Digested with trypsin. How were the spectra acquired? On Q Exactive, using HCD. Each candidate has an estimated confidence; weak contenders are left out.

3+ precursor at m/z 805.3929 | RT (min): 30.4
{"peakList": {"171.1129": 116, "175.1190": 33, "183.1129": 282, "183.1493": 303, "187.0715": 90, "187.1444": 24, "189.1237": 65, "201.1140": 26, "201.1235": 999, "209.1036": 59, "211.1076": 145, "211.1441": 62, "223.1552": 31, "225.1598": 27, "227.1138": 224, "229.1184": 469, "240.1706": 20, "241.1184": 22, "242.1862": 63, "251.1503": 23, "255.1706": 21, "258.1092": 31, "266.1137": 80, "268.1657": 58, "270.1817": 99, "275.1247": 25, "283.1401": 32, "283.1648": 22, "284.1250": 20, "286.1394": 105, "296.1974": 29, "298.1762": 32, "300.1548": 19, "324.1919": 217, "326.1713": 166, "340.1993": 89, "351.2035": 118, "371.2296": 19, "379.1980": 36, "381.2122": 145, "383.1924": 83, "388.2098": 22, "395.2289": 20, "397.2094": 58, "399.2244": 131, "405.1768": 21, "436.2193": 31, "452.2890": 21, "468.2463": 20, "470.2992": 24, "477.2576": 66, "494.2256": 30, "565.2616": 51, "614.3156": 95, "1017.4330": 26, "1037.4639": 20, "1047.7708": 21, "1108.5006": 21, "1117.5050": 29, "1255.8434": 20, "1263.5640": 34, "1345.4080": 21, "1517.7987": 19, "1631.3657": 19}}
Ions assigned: 227.1138 y2, 340.1993 y3, 477.2576 y4, 614.3156 y5, 1017.4330 y8, 1263.5640 y10, 229.1184 b2, 399.2244 b4, 209.1036 y2-18, 211.1076 b2-18, 324.1919 b3-18, 381.2122 b4-18, 201.1235 a2, 371.2296 a4, 171.1129 int. LG, 183.1493 int. PI-28, 187.0715 int. EG, 211.1441 int. PI, 223.1552 int. HI-28, 251.1503 int. HI, 258.1092 int. DAA, 266.1137 int. EGP-18, 268.1657 int. GPI, 270.1817 int. VLG, 275.1247 int. HH, 284.1250 int. EGP, 286.1394 int. GVE, 300.1548 int. IDA, 326.1713 int. PID, 383.1924 int. VEGP, 388.2098 int. HHI, 397.2094 int. EGPI, 405.1768 int. DAAF, 468.2463 int. PIDAA
Top candidate: EVLGVEGPIDAAFVC(cam)QDHHIAH
Confidence: 90%
Close rivals: none found
Theoretical neutral mass: 2413.1485 Da | Precursor mass error: +3.5 ppm | Share of listed intensity explained: 78% | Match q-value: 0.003 | Measured neutral mass: 2413.157 Da | Order not shown by the fragments: E1-V2, L3-G4, V5-A12, F13-V14, C15-D17, A21-H22